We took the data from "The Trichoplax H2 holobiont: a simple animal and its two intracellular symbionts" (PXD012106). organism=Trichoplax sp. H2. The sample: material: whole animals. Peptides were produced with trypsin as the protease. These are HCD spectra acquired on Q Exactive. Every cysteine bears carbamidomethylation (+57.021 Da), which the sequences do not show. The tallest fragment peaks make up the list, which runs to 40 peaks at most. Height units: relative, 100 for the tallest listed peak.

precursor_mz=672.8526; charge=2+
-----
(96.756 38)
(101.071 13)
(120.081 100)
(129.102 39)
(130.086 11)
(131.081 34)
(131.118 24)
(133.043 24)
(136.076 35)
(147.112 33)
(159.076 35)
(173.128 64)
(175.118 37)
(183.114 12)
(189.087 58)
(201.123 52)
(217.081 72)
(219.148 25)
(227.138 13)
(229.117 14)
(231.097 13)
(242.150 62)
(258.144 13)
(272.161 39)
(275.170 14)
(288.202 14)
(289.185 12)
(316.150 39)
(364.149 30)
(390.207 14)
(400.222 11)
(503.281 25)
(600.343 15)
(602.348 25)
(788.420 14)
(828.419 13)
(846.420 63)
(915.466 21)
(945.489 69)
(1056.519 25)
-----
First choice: SALQVDEVDLQK
Estimated probability: 0.99
Modified residues: none; Molecular formula: C57H97N15O22; Theoretical neutral mass: 1343.6933 Da; Precursor mass error: -1.9 ppm; Explained intensity: 37%; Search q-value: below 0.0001; From protein: JmjC domain-containing protein (TRIADDRAFT_57500, B3RZL5); Protein positions: 219-230
Interpreted peaks:
101.071	Imm-Q
129.102	y1-H2O
130.086	y1-NH3
131.081	a2
147.112	y1
159.076	b2
258.144	y2-NH3
272.161	b3
275.170	y2
400.222	b4
503.281	y4
602.348	y5
828.419	y7-H2O
846.420	y7
945.489	y8
1056.519	y9-NH3